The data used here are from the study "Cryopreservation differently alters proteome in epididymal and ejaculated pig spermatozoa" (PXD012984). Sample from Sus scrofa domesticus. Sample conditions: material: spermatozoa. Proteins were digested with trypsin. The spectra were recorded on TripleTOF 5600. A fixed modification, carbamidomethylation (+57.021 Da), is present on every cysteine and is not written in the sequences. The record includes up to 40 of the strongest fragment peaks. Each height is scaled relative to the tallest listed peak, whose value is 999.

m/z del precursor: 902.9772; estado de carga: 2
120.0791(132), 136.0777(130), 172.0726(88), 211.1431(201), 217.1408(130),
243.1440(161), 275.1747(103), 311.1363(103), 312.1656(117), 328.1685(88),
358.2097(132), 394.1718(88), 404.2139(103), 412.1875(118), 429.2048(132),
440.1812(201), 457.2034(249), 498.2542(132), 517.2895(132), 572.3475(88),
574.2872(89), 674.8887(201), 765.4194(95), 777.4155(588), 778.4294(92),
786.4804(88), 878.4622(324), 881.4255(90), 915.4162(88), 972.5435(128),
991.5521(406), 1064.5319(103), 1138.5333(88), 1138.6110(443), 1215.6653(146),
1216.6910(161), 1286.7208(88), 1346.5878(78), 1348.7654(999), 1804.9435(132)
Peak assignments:
* 1348.7654 = y12
* 777.4155 = y7
* 1138.6110 = y10
* 991.5521 = y9
* 878.4622 = y8
* 457.2034 = b5
* 211.1431 = internal PL
* 440.1812 = b5-17
* 674.8887 = y12^2
* 243.1440 = a3
* 517.2895 = y5
* 1804.9435 = p
* 120.0791 = imm(F)
* 136.0777 = imm(Y)
* 275.1747 = y3
* 311.1363 = b4-17
* 404.2139 = y4
* 574.2872 = internal PYIEA
* 172.0726 = b2
* 572.3475 = internal PLFLT
Hits: {"GNVGEPLFLTPYIEAGK": "99%"}
Modified residues: none
Mass error: -0.5 ppm
Matched intensity: 69%
Backbone bonds with an ion: 9 of 16
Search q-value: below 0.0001
Observed mass: 1803.940 Da